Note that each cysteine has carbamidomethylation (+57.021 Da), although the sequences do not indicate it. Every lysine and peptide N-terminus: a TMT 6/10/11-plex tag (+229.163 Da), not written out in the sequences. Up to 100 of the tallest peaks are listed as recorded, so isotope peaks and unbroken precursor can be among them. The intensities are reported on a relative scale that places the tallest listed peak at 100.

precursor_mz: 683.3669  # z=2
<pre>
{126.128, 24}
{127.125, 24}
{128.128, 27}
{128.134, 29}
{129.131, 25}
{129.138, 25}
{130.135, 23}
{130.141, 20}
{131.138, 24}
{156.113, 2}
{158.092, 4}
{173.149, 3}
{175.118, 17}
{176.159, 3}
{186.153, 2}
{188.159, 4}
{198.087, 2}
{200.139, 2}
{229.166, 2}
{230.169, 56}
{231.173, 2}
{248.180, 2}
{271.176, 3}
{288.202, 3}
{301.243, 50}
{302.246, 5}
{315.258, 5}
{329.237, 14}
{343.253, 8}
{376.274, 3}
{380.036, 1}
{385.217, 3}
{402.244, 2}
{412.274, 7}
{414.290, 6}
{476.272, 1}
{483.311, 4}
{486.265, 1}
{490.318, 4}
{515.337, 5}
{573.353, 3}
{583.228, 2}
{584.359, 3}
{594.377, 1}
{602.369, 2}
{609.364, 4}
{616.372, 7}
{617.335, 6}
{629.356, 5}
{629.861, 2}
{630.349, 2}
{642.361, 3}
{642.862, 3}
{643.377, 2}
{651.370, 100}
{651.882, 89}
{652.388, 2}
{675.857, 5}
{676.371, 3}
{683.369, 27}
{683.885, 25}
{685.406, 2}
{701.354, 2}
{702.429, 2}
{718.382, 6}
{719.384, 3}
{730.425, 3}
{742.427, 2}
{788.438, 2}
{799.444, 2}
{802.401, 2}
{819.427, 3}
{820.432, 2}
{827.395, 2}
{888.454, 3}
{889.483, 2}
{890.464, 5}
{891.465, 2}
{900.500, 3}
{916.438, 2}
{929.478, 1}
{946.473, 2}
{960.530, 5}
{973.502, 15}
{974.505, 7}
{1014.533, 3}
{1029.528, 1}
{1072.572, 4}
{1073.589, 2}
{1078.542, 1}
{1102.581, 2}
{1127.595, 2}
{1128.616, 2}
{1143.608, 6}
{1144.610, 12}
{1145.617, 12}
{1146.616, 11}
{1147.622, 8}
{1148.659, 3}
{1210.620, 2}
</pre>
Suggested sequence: VM(+15.99)ATTGGTNLR
Assignment confidence: 0.99
Formula: C53[13C]4H101N16[15N]O19S
Monoisotopic mass: 1364.7285 Da
Mass error: -6.8 ppm
Explained intensity: 66%
Cleavages seen: 8 of 10
Protein match: Probable ATP-dependent RNA helicase DDX6 (Ddx6, P54823)
Protein positions: 196-206
Species: Mus musculus
Precursor neutral mass: 1364.719 Da
Stretches of unproven order: G6-T8
Fragment ions: 651.370: prec-CH4SO²⁺; 230.169: intact tag; 301.243: a1; 128.134: reporter; 128.128: reporter; 683.369: prec²⁺; 129.131: reporter; 129.138: reporter; 127.125: reporter; 126.128: reporter; 131.138: reporter; 130.135: reporter; 130.141: reporter; 175.118: y1; 973.502: y10-CH4SO; 329.237: b1; 412.274: b2-CH4SO; 974.505: y10-CH4SO+i; 617.335: y6; 718.382: y7; 890.464: y9; 302.246: a1+i; 483.311: b3-CH4SO; 158.092: y1-NH3; 584.359: b4-CH4SO; 819.427: y8; 900.500: b8-CH4SO; 271.176: y2-NH3; 288.202: y2; 385.217: y3-NH3; 1014.533: b9-CH4SO; 719.384: y7+i; 402.244: y3; 799.444: b7-CH4SO; 231.173: intact tag+i; 891.465: y9+i; 685.406: b5-CH4SO; 802.401: y8-NH3; 630.349: b4-H2O; 820.432: y8+i; 701.354: y7-NH3; 742.427: b6-CH4SO; 476.272: b2; 486.265: y4-NH3; 1078.542: b9

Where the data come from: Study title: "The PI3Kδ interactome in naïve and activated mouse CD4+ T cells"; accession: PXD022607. Species sampled: Mus musculus. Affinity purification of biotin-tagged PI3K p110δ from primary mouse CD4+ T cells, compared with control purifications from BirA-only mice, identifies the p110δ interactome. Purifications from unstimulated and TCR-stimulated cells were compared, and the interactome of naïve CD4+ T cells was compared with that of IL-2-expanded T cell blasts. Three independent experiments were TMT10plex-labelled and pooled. Experimental condition: material: CD4+ T cell blasts; extract: streptavidin affinity purification; mixed: p110δ-AviTag vs control pull-down, unstimulated vs TCR-stimulated. enzyme=trypsin. Fragmentation was carried out by HCD, with Q Exactive Plus as the instrument.